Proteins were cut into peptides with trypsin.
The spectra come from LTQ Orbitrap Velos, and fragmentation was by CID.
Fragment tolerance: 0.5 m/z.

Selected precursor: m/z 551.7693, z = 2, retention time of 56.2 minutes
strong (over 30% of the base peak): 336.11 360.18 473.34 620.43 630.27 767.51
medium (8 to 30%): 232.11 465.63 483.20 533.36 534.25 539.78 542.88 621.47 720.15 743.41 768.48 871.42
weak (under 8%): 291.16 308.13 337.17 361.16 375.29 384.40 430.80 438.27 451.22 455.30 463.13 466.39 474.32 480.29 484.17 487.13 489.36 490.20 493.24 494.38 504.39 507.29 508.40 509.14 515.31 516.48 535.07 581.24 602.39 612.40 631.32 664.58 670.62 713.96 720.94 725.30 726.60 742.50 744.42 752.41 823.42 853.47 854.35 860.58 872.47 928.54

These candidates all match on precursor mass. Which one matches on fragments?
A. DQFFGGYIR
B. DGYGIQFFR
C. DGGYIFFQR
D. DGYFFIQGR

DGYFFIQGR (D).

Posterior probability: 0.99
Ion assignments: y(6) at 767.51 | y(5) at 620.43 | y(4) at 473.34 | b(3) at 336.11 | b(5) at 630.27 | y(3) at 360.18 | y(6) 13C at 768.48 | prec-H2O^2+ at 542.88 | b(4) at 483.20 | b(6) at 743.41 | y(5) 13C at 621.47 | y(7)^2+ at 465.63 | b(7) at 871.42 | y(2) at 232.11 | b(6)-H2O at 725.30 | b(6) 13C at 744.42 | b(5) 13C at 631.32 | y(4) 13C at 474.32 | b(4) 13C at 484.17 | b(7) 13C at 872.47 | y(3) 13C at 361.16 | a(3) at 308.13 | b(7)-H2O at 853.47 | b(8) at 928.54